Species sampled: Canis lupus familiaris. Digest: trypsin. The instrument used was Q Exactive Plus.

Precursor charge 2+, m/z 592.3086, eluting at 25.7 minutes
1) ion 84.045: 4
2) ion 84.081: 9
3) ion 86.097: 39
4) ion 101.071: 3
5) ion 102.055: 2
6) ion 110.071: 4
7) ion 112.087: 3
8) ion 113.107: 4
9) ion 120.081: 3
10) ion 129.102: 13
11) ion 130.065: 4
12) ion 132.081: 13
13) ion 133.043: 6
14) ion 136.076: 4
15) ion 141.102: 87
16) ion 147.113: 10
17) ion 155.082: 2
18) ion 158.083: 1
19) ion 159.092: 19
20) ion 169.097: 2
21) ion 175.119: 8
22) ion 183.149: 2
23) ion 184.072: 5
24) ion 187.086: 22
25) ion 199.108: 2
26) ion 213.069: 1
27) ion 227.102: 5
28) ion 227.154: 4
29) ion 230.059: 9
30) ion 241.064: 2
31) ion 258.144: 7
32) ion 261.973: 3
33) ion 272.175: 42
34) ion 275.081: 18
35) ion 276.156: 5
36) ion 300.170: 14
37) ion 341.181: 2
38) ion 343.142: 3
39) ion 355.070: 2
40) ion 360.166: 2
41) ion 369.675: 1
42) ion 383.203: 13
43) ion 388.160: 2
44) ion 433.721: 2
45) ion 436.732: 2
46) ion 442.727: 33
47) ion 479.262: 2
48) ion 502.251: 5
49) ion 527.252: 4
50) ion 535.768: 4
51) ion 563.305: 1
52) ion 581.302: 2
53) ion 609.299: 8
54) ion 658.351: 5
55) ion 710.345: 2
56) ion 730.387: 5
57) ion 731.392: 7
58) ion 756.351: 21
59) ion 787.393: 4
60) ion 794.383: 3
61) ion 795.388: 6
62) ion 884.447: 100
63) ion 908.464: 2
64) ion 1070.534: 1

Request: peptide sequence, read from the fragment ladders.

A precursor at m/z 592.3086 with charge 2+ means a neutral mass of 1182.603 Da.

We read the y series from the C-terminus, starting from water plus a proton (19.018):
y1 147.113: +128.095 = K
y2 276.156: +129.043 = E
y4 502.251: +226.095 = a gap, perhaps E + P
y5 658.351: +156.100 = R
y6 787.393: +129.042 = E
y7 884.447: +97.054 = P
y8 1070.534: +186.087 = W
From the last y ion to the whole peptide (MH+): 113.08 = L/I

b fragments, read from the N-terminus, starting with one proton (1.007):
b2 300.170: +299.163 = a gap, perhaps L/I + W
b ion 908.464: +608.294 = a gap (residues unknown)
MH+ less water exceeds the last b ion by 257.14, corresponding to a gap, perhaps A + W, or E + K, or R + T

That gives LWPER[226.095]EK; these steps do not settle the rest. I and L are not distinguished.

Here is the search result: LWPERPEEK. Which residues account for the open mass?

226.095 Da is PE, whose residues add up to 226.095.
Whole peptide: calculated 1182.603 Da, measured 1182.603.

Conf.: 0.99
Peak identities: 884.447 (y7); 272.175 (a2); 86.097 (immonium L/I); 442.727 (y7^2); 159.092 (immonium W); 300.170 (b2); 383.203 (int PER); 129.102 (y1-18); 147.113 (y1); 84.081 (immonium K-17); 609.299 (int PERPE); 258.144 (y2-18); 227.102 (int PE); 658.351 (y5); 502.251 (y4); 276.156 (y2); 787.393 (y6); 527.252 (y8-17^2); 535.768 (y8^2); 84.045 (immonium E-18); 112.087 (immonium R-17); 199.108 (int PE-28); 433.721 (y7-18^2); 102.055 (immonium E); 908.464 (b7); 1070.534 (y8)